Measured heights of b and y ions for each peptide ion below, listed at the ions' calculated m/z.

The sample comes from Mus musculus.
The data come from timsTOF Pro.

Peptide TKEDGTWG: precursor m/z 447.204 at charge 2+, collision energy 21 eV
359.193  71 b3, 474.219  89 b4, 531.241  7 b5, 632.289  93 b6, 664.257  73 y6, 792.352  57 y7, 818.368  100 b7

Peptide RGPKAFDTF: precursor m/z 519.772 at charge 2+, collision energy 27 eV
311.183  55 b3, 439.278  59 b4, 510.315  54 b5, 529.229  25 y4, 657.383  100 b6, 728.361  29 y6, 772.410  76 b7, 873.458  47 b8

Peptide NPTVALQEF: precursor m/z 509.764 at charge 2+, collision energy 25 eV
295.129  82 y2, 423.187  100 y3, 483.256  71 b5, 536.271  31 y4, 596.340  76 b6, 706.377  59 y6, 724.399  42 b7, 853.441  54 b8